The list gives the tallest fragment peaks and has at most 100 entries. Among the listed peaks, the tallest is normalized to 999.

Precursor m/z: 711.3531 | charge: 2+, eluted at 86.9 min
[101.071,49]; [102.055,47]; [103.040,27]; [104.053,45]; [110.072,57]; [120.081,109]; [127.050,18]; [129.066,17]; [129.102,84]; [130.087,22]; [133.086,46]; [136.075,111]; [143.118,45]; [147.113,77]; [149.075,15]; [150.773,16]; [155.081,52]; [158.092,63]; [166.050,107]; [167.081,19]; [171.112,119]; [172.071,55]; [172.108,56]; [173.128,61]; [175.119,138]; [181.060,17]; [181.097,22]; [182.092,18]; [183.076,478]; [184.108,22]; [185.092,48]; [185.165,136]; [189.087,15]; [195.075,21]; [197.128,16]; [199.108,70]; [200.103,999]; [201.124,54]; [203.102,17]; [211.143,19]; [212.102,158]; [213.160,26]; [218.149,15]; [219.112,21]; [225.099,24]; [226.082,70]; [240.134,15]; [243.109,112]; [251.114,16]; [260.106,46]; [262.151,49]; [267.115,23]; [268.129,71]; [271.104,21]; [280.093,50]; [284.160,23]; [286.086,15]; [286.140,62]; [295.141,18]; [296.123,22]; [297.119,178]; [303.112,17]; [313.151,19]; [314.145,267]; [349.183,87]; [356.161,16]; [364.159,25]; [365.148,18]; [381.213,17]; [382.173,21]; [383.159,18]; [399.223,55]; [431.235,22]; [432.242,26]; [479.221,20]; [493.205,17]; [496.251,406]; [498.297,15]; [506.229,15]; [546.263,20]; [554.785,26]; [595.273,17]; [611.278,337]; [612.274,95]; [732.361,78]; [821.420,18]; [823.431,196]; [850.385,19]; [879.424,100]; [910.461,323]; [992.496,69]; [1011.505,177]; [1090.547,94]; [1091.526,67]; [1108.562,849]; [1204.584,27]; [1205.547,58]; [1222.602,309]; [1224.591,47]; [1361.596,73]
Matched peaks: 101.071: imm Q | 120.081: imm F | 158.092: y1-NH3 | 171.112: PT-CO internal | 172.108: a2 | 173.128: SL-CO internal | 175.119: y1 | 181.097: PT-H2O internal | 182.092: b2-H2O | 183.076: b2-NH3 | 184.108: NP-CO internal | 185.165: LV-CO internal | 189.087: TS internal | 199.108: PT internal | 200.103: b2 | 201.124: SL internal | 212.102: NP internal | 213.160: LV internal | 243.109: QN internal | 262.151: y2 | 268.129: PTS-H2O internal | 286.140: PTS internal | 295.141: NPT-H2O internal | 297.119: b3-NH3 | 313.151: NPT internal | 314.145: b3 | 349.183: y3 | 399.223: PTSL internal | 479.221: y4-NH3 | 496.251: y4 | 554.785: y10++ | 611.278: y5 | 823.431: y7 | 910.461: y8 | 1011.505: y9 | 1090.547: y10-H2O | 1091.526: y10-NH3 | 1108.562: y10 | 1204.584: y11-H2O | 1222.602: y11
Best match: AQNPTSLVDFSSR (0.99)
Elemental formula: C60H96N18O22
Backbone bonds with an ion: 10 of 12
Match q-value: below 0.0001
Protein: Protein THYLAKOID FORMATION1, chloroplastic (LOC100779964, I1KF75)
Location: 165-177
Observed mass: 1420.692 Da

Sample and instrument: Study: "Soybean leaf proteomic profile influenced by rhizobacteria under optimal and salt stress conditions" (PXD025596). The origin of the sample is Glycine max. Conditions of this sample: material: leaf; setting: growth chamber, vermiculite; time: 28 days after planting. The protease used was trypsin. Instrument: Q Exactive HF.